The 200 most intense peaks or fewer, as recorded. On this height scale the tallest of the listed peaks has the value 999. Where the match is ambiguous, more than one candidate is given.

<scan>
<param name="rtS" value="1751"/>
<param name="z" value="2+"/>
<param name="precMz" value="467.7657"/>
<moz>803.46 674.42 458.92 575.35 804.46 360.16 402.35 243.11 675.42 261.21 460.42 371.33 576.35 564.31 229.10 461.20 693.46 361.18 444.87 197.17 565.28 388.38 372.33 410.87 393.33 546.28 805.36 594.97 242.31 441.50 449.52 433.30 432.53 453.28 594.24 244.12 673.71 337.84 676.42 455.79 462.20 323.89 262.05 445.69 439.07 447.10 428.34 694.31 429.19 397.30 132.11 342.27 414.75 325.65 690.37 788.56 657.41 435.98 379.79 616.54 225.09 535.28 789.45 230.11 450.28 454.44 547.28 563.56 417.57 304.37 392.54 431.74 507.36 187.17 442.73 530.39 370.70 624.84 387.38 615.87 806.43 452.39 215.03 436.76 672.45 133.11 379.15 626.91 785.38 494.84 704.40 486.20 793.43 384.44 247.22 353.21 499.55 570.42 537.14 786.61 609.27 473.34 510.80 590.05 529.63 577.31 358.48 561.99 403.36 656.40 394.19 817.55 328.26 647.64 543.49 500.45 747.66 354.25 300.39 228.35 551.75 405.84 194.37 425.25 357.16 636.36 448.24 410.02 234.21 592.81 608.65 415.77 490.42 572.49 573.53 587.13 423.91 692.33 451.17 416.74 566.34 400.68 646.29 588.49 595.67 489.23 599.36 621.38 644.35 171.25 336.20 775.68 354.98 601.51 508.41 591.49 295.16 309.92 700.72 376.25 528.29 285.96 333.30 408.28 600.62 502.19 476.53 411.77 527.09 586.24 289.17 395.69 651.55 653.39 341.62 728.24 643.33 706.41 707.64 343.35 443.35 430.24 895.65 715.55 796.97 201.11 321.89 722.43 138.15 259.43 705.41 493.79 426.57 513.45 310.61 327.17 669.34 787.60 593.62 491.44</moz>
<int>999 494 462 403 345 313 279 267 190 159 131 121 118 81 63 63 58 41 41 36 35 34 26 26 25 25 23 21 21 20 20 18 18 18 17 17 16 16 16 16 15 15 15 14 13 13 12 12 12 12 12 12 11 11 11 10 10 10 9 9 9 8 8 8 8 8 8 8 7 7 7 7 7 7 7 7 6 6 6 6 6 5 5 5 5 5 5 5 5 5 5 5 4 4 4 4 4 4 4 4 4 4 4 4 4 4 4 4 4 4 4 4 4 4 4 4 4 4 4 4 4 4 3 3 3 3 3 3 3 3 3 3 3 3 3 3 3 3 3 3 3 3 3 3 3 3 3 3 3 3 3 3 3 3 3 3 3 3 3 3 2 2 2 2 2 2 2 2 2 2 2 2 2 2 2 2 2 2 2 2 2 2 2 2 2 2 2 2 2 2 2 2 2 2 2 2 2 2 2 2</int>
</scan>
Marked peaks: 261.21 -> y2 +EL | 360.16 -> y3 +V | 564.31 -> y5 +GF | 693.46 -> y6 +E | 242.31 -> b2 +KI | 371.33 -> b3 +E | 575.35 -> b5 +GF | 674.42 -> b6 +V | 803.46 -> b7 +E | 402.35 -> b7++ | 243.11 -> y2-H2O | 546.28 -> y5-H2O | 458.92 -> prec-H2O++ | 361.18 -> y3 13C | 372.33 -> b3 13C | 547.28 -> y5-H2O 13C | 565.28 -> y5 13C | 576.35 -> b5 13C | 675.42 -> b6 13C | 694.31 -> y6 13C | 804.46 -> b7 13C
Match: KIEGFVEL
Match probability: 0.99
Modified residues: none
Elemental formula: C44H71N9O13
Calculated monoisotopic mass: 933.5171 Da
Matched intensity: 76%
Backbone bonds with an ion: 5 of 7
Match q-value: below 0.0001
From protein: HTH cro/C1-type domain-containing protein (B2M23_11175, A0AAC9QUR5)
Position in protein: 277-284
Species: Eubacterium limosum
Observed mass: 933.517 Da
Residues whose order the peaks leave open: K1-I2, G4-F5

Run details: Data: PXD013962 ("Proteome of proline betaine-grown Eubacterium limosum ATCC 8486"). The biological source of the sample is Eubacterium limosum. The sample: strain: ATCC 8486; material: cells; medium: defined medium with 50 mM proline betaine; treatment: growth substrate proline betaine. Enzymatic digestion was performed using trypsin. The data come from Orbitrap Fusion. The fragment scans are low resolution (about ±0.5 m/z).